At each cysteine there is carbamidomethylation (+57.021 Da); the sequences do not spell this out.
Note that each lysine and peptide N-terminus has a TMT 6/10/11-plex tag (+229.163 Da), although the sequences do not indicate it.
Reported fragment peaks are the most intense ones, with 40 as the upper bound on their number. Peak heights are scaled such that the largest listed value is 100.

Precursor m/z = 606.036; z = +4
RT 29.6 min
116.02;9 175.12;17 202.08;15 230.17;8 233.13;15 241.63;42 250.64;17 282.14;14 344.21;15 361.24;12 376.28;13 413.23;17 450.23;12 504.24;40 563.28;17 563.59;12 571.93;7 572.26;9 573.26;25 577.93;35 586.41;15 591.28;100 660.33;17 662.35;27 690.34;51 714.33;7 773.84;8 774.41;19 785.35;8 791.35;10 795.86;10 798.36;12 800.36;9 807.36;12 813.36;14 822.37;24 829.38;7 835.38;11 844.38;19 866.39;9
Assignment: NCSVPYGITSATEPNISSTR + a calcium ion in place of two protons (+37.947 Da) (site open)
Match confidence: low, 40%
What each peak is:
116.02;9(?) 175.12;17(y1) 202.08;15(?) 230.17;8(intact tag) 233.13;15(?) 241.63;42(?) 250.64;17(?) 282.14;14(?) 344.21;15(b1) 361.24;12(?) 376.28;13(?) 413.23;17(?) 450.23;12(y4) 504.24;40(b2) 563.28;17(a3) 563.59;12(?) 571.93;7(?) 572.26;9(?) 573.26;25(b3-H2O) 577.93;35(?) 586.41;15(?) 591.28;100(b3) 660.33;17(y6-NH3) 662.35;27(a4) 690.34;51(b4) 714.33;7(?) 773.84;8(?) 774.41;19(y7) 785.35;8(?) 791.35;10(?) 795.86;10(?) 798.36;12(?) 800.36;9(?) 807.36;12(?) 813.36;14(?) 822.37;24(?) 829.38;7(?) 835.38;11(?) 844.38;19(?) 866.39;9(y16 2+)

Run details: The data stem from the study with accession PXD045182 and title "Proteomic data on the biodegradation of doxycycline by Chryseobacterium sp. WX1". Organism: Chryseobacterium sp. P567. Conditions of this sample: strain: WX1; material: cells; time: 24 h; medium: doxycycline degradation medium. The peptides result from digestion with trypsin. Fragmentation by HCD; spectra measured on Orbitrap Exploris 480.